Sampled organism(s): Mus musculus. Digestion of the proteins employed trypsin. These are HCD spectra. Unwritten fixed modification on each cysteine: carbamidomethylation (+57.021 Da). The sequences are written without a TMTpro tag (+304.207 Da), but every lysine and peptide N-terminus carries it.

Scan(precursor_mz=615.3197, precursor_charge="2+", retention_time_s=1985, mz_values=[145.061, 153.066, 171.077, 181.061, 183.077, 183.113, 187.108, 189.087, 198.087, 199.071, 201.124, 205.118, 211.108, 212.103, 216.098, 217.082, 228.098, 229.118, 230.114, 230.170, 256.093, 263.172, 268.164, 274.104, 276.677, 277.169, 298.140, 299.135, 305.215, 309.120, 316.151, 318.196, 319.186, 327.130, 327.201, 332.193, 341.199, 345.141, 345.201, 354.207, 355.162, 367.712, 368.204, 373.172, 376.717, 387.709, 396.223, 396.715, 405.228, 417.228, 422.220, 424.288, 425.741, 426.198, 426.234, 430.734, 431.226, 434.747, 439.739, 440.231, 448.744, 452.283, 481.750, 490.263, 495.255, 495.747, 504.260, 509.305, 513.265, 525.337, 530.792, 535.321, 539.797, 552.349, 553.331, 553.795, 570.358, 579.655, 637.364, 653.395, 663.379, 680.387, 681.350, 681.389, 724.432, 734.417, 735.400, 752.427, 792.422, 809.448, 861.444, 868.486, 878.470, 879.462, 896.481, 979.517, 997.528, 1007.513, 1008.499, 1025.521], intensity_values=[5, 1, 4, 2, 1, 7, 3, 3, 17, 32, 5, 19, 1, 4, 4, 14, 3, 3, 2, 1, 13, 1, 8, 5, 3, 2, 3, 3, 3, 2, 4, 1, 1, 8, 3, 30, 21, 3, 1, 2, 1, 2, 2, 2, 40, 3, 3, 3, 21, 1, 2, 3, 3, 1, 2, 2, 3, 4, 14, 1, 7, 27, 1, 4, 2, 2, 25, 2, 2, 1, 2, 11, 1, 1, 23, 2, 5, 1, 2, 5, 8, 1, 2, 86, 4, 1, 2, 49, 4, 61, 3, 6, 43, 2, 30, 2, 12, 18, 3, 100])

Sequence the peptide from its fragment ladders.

Converting the precursor at m/z 615.3197 (2+) to neutral mass gives 1228.625 Da.

The b ions, taken from the N-terminus, build up from a proton (1.007):
b1 452.283: +451.276 = F with the terminal +304.21
b2 553.331: +101.048 = T
b3 681.389: +128.058 = Q
b4 752.427: +71.038 = A
b5 809.448: +57.021 = G
b6 896.481: +87.033 = S
b7 1025.521: +129.040 = E
Last b ion to MH+ minus water: 186.10 = a gap consistent with S + V

So far the sequence reads FTQAGSE(186.10 Da), with masses in place of the unread parts.

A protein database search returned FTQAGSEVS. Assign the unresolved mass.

- VS: calculated 186.100, observed 186.10
Calculated mass 1228.626 Da; observed 1228.625 Da.

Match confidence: 0.99
Peak annotations:
145.06  int. GS
187.11  y2-H2O
189.09  int. SE-CO
198.09  int. AGS-H2O
199.07  int. SE-H2O
201.12  int. EV-CO
205.12  y2
211.11  int. EV-H2O
212.10  int. TQ-H2O
216.10  int. AGS
217.08  int. SE
229.12  int. EV
230.11  int. TQ
256.09  int. GSE-H2O
274.10  int. GSE
305.22  tag ion
316.15  y3-H2O
345.14  int. AGSE
373.17  int. GSEV
424.29  a1
452.28  b1
525.34  a2
535.32  b2-H2O
553.33  b2
653.40  a3
663.38  b3-H2O
681.39  b3
724.43  a4
734.42  b4-H2O
735.40  b4-NH3
752.43  b4
792.42  b5-NH3
809.45  b5
868.49  a6
878.47  b6-H2O
896.48  b6
997.53  a7
1007.51  b7-H2O
1008.50  b7-NH3
1025.52  b7